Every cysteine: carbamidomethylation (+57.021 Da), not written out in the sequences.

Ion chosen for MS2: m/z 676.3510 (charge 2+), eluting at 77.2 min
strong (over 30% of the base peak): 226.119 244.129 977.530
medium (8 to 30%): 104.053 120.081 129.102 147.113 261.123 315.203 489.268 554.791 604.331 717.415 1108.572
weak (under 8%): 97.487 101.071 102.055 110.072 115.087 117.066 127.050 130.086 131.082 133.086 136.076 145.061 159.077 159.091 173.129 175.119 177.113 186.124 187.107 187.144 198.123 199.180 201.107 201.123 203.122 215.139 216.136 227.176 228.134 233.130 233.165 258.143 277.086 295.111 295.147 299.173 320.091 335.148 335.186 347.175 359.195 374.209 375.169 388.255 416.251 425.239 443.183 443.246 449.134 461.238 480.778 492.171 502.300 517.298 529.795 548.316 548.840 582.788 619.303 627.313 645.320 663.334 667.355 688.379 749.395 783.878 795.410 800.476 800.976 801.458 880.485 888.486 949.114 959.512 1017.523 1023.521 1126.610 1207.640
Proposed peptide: [+43.0058]-TVMPYISTTPAK (99%)
Modified residues: carbamylation on the N-terminus
Elemental formula: C60H98N14O19S
Explained intensity: 75%
Bonds covered: 10 of 11
Protein match: Integrin beta-1 (ITGB1, P05556)
Position in protein: 191-202
Species: Homo sapiens
Fragment matches: imm. M (104.053); a1 (117.066); y1-H2O (129.102); y1-NH3 (130.086); imm. Y (136.076); b1 (145.061); y1 (147.113); y2-NH3 (201.123); a2 (216.136); b2-H2O (226.119); PY-CO internal (233.130); b2 (244.129); PY internal (261.123); y3 (315.203); a3 (347.175); PYI internal (374.209); b3 (375.169); y4 (416.251); PYIS internal (461.238); y9²⁺ (489.268); y5 (517.298); y10²⁺ (554.791); y6 (604.331); PYISTT internal (663.334); y7 (717.415); y8 (880.485); y9-H2O (959.512); y9 (977.530); y10 (1108.572); y11 (1207.640)

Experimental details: organism=Homo sapiens. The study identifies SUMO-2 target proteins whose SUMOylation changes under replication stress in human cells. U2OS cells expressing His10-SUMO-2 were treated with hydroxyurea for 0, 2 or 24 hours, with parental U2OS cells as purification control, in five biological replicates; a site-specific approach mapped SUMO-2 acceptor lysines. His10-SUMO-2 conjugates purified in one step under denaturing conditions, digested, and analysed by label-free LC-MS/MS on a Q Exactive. Sample conditions: strain: U2OS; treatment: untreated; time: 0 h; extract: His10-SUMO-2 conjugate purification (denaturing). The proteins underwent trypsin digestion. The fragments were produced by HCD.